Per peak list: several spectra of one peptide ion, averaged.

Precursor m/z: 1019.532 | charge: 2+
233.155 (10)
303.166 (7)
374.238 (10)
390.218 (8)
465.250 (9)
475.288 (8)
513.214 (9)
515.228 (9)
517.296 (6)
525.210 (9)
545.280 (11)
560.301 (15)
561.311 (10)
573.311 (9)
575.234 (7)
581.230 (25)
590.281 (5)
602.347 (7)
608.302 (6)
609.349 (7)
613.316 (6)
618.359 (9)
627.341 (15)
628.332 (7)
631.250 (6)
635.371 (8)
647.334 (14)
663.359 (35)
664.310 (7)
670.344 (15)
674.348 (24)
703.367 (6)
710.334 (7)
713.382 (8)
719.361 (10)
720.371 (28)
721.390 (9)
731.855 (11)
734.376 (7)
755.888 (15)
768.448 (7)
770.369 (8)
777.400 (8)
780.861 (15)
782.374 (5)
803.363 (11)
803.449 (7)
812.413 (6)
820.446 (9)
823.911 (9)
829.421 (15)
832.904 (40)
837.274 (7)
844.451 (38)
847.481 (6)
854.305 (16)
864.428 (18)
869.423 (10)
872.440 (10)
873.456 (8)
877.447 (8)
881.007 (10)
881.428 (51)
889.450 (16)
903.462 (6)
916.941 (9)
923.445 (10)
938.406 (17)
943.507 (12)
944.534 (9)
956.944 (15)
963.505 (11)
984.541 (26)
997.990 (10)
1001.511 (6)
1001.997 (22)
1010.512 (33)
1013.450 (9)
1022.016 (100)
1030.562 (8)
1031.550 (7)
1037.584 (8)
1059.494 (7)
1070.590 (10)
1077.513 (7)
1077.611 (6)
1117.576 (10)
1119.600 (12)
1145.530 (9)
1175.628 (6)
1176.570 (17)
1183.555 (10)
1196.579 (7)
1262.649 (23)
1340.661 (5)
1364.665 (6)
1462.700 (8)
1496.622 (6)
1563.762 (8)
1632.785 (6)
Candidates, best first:
- LFLTTSGGSGSSVGLNSGLQR 99%
Modified residues: none
Theoretical neutral mass: 2037.0491 Da
Backbone bonds with an ion: 15 of 20
Assignments:
a2 233.155
y2 303.166
b3 374.238
b4 475.288
y5 560.301
y5 M+1 561.311
a6 635.371
b6 663.359
y6 674.348
b7 720.371
y16 2+ 731.855
b8 777.400
y17 2+ 782.374
y18-H2O 2+ 823.911
y18 2+ 832.904
y8 844.451
b9 864.428
y19 2+ 889.450
b10-H2O 903.462
y9 943.507
precursor-H2O 2+ 1010.512
y10 1030.562
y10 M+1 1031.550
b12-H2O 1077.513
y11 1117.576
b13-H2O 1176.570
b15 1364.665
y16 1462.700
y17 1563.762

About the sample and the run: Source species: Zea mays. Ions fragmented via CID.